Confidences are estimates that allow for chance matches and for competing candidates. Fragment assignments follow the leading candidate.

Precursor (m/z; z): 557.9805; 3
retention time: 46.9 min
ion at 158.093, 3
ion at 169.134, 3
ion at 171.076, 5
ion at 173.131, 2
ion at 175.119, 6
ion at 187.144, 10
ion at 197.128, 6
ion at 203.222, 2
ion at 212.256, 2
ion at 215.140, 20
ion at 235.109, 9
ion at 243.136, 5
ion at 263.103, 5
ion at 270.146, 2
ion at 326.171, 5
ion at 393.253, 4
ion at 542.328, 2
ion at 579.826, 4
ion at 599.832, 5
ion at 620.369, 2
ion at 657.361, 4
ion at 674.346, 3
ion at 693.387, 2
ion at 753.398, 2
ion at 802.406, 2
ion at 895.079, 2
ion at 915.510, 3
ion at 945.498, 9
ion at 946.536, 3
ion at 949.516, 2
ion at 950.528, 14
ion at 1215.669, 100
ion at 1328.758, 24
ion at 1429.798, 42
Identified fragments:
- 175.119: y1 +R
- 674.346: y6
- 802.406: y7 +Q
- 579.826: y10++ +SK[Dimethyl]L
- 1215.669: y11 +G
- 1328.758: y12 +I
- 1429.798: y13 +T
- 243.136: b2 +EL
- 657.361: b12++
- 158.093: y1-NH3
- 599.832: y11-NH3++
- 326.171: b3-H2O
- 215.140: a2
Interpretation: ELTIGSK[Dimethyl]LQDAEIAR
Probability: 85%
Other contenders: something else (15%)
Mods: dimethylation on K7 | Calculated mass: 1670.9203 Da | Matched intensity: 71% | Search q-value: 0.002 | From protein: Protein S100-A6 (S100A6, P06703) | Position in protein: 41-55 | Observed mass: 1670.920 Da | Residues whose order the peaks leave open: E1-L2, S6-L8, D10-E12, I13-A14

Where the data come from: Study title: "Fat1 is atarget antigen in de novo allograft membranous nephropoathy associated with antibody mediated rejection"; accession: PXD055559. The sample comes from Homo sapiens. Recorded for this sample: material: kidney allograft glomeruli (laser-microdissected, FFPE). The protease used was trypsin. The measurements were made on Q Exactive.